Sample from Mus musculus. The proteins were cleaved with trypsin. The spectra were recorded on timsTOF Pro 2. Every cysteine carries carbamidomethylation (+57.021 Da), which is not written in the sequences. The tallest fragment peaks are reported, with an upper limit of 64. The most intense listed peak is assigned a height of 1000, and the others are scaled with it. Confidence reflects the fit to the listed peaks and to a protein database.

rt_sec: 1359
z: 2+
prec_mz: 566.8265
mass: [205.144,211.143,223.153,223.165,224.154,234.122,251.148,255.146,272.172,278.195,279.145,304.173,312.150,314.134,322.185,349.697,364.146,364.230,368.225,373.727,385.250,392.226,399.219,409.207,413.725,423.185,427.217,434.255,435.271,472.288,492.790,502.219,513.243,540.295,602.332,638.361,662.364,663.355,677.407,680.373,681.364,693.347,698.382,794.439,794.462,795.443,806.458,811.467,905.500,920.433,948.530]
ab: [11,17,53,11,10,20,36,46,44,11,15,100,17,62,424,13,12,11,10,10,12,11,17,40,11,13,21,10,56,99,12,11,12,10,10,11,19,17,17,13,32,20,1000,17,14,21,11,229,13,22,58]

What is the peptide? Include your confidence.
#1 ALHIPESLPR	0.99

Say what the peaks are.
mz,ion
211.143,internal IP
223.153,internal LH-CO
251.148,internal LH
255.146,y2-NH3
272.172,y2
304.173,b3-H2O
314.134,internal PES
322.185,b3
349.697,y6^2
368.225,y3-NH3
427.217,internal IPES
435.271,b4
472.288,y4
680.373,y6-H2O
698.382,y6
794.439,y7-NH3
811.467,y7
948.530,y8

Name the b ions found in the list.
b3 and b4.

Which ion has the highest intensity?
m/z 698.382 is y6: the last 6 residues (PESLPR), charge 1+.